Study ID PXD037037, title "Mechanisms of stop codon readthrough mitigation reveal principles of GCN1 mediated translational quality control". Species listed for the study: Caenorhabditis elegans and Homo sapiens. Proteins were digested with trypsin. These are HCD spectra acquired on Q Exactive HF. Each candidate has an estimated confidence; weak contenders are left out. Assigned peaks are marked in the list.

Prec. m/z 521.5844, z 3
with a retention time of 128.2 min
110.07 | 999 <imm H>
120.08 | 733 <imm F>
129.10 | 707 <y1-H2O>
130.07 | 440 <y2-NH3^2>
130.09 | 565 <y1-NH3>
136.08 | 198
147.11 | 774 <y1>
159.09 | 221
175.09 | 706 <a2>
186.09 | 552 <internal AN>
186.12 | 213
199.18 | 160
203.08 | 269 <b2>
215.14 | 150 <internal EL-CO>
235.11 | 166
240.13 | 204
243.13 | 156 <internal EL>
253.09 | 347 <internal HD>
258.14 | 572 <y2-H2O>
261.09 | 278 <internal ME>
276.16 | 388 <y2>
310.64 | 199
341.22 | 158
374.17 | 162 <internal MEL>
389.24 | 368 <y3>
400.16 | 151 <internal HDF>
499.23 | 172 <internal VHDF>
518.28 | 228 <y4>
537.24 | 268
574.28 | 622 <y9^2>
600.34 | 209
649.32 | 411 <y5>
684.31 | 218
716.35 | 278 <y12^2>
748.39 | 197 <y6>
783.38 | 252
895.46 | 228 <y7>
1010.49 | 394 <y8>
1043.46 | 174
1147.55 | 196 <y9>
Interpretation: MANVHDFVMELEK (very strong)
Precursor mass error: +2.9 ppm
Backbone bonds with an ion: 11 of 12
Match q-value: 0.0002
Source protein: ABC-type antigen peptide transporter (haf-2, O02086)
Residues: 640-652
Neutral mass: 1561.731 Da